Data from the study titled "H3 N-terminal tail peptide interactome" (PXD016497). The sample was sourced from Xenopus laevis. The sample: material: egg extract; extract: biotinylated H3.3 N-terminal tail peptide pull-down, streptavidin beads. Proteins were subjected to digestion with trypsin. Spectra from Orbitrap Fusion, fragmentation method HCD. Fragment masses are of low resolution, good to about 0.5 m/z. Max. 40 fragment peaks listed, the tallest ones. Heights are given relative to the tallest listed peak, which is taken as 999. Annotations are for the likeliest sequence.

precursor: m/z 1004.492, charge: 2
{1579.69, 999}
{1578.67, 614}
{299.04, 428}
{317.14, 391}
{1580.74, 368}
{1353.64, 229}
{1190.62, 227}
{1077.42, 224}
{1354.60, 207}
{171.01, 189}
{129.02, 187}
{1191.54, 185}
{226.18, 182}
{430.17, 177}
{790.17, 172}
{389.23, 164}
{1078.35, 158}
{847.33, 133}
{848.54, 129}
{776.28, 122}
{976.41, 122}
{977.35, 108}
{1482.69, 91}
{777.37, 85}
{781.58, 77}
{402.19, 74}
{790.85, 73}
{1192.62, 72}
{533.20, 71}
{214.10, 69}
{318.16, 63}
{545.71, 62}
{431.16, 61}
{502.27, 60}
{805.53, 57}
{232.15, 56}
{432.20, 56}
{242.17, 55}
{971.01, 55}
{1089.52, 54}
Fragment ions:
171.01,b2-H2O
214.10,y2-H2O
232.15,y2
299.04,b3-H2O
317.14,b3
402.19,a4
430.17,b4
431.16,b4 isotope
432.20,y4
533.20,y5
776.28,y7
790.17,y14++
847.33,y8
976.41,y9
1077.42,y10
1078.35,y10 isotope
1190.62,y11
1191.54,y11 isotope
1353.64,y12
1354.60,y12 isotope
1578.67,y14
ID: STQIPQYLTEAGWTAEGR
Certainty: 99%
Other candidates: n/a
Modifications: none; Elemental formula: C88H134N24O30; Monoisotopic mass: 2006.9698 Da; Explained intensity: 57%; Bonds covered: 11 of 17; Source protein: Probable ATP-dependent RNA helicase DHX35 (dhx35.S, A0A974BTL4); Measured neutral mass: 2006.969 Da